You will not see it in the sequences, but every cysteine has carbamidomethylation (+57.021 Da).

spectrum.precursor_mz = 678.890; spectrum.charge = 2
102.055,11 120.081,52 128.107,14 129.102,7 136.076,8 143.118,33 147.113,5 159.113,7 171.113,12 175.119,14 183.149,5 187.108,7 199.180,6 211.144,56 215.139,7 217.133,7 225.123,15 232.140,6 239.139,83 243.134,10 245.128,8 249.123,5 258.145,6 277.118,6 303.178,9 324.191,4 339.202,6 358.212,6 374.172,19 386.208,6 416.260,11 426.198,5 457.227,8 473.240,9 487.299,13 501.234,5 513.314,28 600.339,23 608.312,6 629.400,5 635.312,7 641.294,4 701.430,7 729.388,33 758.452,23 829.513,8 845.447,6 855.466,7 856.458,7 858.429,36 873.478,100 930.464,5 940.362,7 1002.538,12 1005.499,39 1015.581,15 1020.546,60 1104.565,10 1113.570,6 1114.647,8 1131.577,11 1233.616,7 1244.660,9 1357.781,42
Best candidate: [+42.0106]-ISVDASLAGAIIGK
Match probability: 35%
Marked peaks:
| m/z | ion |
|---|---|
| 147.113 | y1 |
| 629.400 | y7 |
| 829.513 | y9 |
| 1015.581 | y11 |
| 1114.647 | y12 |
| 243.134 | b2 |
| 457.227 | b4 |
| 129.102 | y1-H2O |
| 187.108 | y2-NH3 |
| 225.123 | b2-H2O |
| 324.191 | b3-H2O |
| 128.107 | a1 |
| 215.139 | a2 |

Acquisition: The sample was prepared from Nicotiana benthamiana. Sample conditions: material: leaf nuclear fractions and isolated Cajal bodies; extract: fluorescence-activated sorted nuclei and particles, crosslink reversed; method: label-free, Orbitrap Exploris 480, top20 HCD; pooled peak list. The protein sample was treated with trypsin for digestion. Note that fragments of known charge are reported as if singly charged.